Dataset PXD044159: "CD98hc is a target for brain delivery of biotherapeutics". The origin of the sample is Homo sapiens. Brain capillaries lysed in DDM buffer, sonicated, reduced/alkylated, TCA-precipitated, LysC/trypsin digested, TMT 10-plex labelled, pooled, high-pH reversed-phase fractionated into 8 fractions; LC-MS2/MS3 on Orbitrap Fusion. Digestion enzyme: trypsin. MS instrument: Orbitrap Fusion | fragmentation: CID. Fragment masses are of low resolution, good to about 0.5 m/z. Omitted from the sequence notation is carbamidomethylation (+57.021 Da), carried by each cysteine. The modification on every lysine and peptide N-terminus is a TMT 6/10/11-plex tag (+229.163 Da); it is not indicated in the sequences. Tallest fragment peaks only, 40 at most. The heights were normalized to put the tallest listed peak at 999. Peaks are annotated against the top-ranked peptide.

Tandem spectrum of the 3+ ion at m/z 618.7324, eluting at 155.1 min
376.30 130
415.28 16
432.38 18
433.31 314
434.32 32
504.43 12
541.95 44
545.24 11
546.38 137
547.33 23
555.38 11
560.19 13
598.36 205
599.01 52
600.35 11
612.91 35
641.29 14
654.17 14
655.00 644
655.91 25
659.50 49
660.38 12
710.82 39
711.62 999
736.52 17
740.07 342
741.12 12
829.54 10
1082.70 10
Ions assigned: y1 (376.30), y2 (433.31), y3 (546.38), y4 (659.50), b3 (555.38), b9++ (541.95), b10++ (598.36), b11++ (655.00), b12++ (711.62), b13++ (740.07), prec-H2O+++ (612.91), y2 isotope (434.32), y3 isotope (547.33), y4 isotope (660.38)
Suggested sequence: IIVPNSTAGLIIGK [tentative] or LIVPNSTAGLIIGK [tentative]
Leucine and isoleucine cannot be told apart here.
Observed mass: 1853.175 Da